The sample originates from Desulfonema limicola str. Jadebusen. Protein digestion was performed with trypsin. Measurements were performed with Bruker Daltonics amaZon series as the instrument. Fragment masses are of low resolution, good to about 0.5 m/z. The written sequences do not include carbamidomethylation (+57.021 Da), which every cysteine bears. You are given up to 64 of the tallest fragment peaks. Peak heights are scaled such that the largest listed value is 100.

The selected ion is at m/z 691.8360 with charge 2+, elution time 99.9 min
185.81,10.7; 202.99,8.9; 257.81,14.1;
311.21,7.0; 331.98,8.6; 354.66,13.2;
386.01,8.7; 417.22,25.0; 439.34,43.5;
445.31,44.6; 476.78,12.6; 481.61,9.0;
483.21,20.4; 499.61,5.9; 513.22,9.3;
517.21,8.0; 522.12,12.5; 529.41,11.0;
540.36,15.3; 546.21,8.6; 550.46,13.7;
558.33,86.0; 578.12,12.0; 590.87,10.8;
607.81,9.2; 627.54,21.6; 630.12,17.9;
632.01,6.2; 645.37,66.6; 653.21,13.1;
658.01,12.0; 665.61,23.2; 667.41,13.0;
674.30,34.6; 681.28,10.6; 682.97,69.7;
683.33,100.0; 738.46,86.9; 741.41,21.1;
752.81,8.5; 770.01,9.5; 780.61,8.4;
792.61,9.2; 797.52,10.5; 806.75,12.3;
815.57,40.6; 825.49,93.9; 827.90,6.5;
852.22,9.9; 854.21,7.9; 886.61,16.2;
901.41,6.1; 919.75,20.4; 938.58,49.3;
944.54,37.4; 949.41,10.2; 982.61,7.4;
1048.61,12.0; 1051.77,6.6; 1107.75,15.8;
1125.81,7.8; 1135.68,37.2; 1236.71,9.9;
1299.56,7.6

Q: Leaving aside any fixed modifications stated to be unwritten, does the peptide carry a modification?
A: No reportable modification.

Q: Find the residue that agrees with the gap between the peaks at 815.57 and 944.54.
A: The gap comes to 128.97. The residue that fits is glutamate (E), residue mass 129.04.

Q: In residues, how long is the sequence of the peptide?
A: The peptide is 12 residues long.

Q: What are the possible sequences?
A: SDEILSGLEYEK (0.99)

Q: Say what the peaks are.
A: 683.33 precursor-H2O^2+; 825.49 y7; 738.46 y6; 558.33 b5; 645.37 b6; 938.58 y8; 445.31 b4; 439.34 y3; 815.57 b8; 944.54 b9; 417.22 a4; 1107.75 b10; 540.36 b5-H2O; 590.87 y10^2+; 797.52 b8-H2O; 1236.71 b11; 1051.77 y9

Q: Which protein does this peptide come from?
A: Redox complex linked to DsrAB, iron-sulfur binding subunit (dsrK, A0A975GKC5), residues 7 to 18.

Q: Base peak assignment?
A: Identity of m/z 683.33: precursor-H2O^2+ - the whole peptide after loss of water.